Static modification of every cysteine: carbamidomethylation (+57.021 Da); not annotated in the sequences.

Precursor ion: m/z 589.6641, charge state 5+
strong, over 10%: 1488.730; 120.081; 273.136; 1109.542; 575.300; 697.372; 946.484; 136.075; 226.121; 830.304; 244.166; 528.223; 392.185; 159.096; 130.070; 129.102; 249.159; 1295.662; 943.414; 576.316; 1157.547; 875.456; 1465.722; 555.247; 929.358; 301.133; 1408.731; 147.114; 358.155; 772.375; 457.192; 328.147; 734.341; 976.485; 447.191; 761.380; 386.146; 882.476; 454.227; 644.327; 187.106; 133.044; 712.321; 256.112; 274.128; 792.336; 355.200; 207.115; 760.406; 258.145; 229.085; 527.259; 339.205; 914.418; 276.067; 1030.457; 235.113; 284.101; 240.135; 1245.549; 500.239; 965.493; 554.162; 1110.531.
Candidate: LYDYCDVPQCAAPSFDCGKPQVEPK
Reliability: 90%
Also possible: none found
Modifications: only the fixed ones
Molecular formula: C128H190N32O42S3
Mass error: -1.2 ppm
Share of listed intensity explained: 36%
Bonds covered: 9 of 24
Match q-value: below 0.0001
Source protein: Plasminogen (PLG, P00747)
Residues: 551-575
Protein's organism: Homo sapiens
Observed mass: 2943.284 Da
What each peak is:
120.081 → Imm-F
129.102 → y1-18
133.044 → Imm-C(cam)
136.075 → Imm-Y
147.114 → y1
187.106 → y3(2+)
240.135 → internal AAP
244.166 → y2
249.159 → a2
355.200 → y3-18
392.185 → b3
447.191 → internal PSFD
454.227 → internal PQVE
528.223 → internal PQCAA
555.247 → b4
830.304 → b6
929.358 → b7
1157.547 → y10
1488.730 → y13

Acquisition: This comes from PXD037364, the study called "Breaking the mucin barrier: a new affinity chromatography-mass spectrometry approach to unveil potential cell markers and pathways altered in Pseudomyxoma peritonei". The study covers Homo sapiens and Trypanosoma cruzi cruzi. Digestion enzyme: trypsin. Analysis was carried out on TripleTOF 6600.